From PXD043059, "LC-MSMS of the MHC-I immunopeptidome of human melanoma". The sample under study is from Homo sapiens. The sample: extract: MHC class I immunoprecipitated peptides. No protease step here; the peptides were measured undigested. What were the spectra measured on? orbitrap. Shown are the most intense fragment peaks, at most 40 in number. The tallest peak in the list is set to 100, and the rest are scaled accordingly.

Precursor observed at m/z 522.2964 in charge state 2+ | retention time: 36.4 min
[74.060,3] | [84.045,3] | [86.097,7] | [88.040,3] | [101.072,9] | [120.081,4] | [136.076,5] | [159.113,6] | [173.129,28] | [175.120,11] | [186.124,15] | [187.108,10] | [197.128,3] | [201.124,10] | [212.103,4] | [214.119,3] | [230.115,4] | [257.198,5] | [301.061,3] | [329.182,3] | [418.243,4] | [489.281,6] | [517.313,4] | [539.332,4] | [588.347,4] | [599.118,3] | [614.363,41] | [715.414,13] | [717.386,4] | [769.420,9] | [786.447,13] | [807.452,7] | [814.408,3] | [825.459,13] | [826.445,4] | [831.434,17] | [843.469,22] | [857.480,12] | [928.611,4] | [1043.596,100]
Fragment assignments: 175.120 y1; 418.243 y4; 517.313 y5; 614.363 y6; 715.414 y7; 843.469 y8; 201.124 b2; 329.182 b3; 825.459 y8-H2O; 826.445 y8-NH3; 74.060 a1; 173.129 a2; 84.045 imm. Q-NH3; 101.072 imm. Q
Rank 1: TVQTPVTAAR
ID confidence: high, 99%
Mods: none
Molecular formula: C44H78N14O15
Precursor mass error: +1.1 ppm
Share of listed intensity explained: 39%
Bonds covered: 6 of 9
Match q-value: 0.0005
Order taken from the database: T1-V2, T7-A9
Probable second peptide in the scan: NVNEVISNR [z=2] - 214.119 b2; 489.281 y4; 588.347 y5; 717.386 y6; 831.434 y7